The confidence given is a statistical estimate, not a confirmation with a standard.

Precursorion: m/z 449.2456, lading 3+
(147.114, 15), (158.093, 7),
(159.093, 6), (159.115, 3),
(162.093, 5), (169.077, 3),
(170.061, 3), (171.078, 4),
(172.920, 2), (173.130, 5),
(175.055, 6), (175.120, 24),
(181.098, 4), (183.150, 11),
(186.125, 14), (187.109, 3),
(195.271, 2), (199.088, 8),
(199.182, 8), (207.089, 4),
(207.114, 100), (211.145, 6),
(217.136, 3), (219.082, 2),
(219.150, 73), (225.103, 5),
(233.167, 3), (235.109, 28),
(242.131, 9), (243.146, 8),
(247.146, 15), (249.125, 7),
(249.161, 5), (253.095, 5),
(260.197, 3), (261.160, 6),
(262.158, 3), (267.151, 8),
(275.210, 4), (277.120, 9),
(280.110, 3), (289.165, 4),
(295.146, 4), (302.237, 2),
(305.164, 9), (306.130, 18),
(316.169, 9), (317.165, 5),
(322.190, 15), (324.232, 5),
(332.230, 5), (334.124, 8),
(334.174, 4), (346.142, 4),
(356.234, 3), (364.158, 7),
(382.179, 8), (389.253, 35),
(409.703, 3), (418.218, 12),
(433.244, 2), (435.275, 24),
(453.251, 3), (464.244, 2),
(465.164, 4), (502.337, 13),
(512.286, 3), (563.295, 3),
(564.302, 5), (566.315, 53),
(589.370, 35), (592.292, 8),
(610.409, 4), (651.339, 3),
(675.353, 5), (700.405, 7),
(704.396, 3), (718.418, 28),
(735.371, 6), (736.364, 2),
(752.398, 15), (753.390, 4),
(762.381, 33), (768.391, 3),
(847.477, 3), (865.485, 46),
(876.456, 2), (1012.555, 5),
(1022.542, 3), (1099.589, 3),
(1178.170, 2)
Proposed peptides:
- FVSFFESLGGKK, almost certain, 99%
Modifications: none
Calculated mass: 1344.7078 Da
Precursor error: +5.3 ppm
Bond coverage: 10 of 11
Measured neutral mass: 1344.715 Da
Peak assignments:
  147.11 y1
  219.15 a2
  243.15 int. GGK
  247.15 b2
  275.21 y2
  316.17 b3-H2O
  332.23 y3
  334.17 b3
  356.23 int. LGGK
  382.18 int. SFF
  389.25 y4
  433.24 y8++
  502.34 y5
  589.37 y6
  700.41 y7-H2O
  718.42 y7
  847.48 y8-H2O
  865.49 y8
  1012.56 y9
  1099.59 y10

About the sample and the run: The sample analysed here came from Bombyx mori. Experimental condition: material: whole animal; time: egg, freshly laid (white); stage: egg. Peptides were produced with trypsin as the protease. How were the spectra acquired? On Orbitrap Exploris 480, using HCD.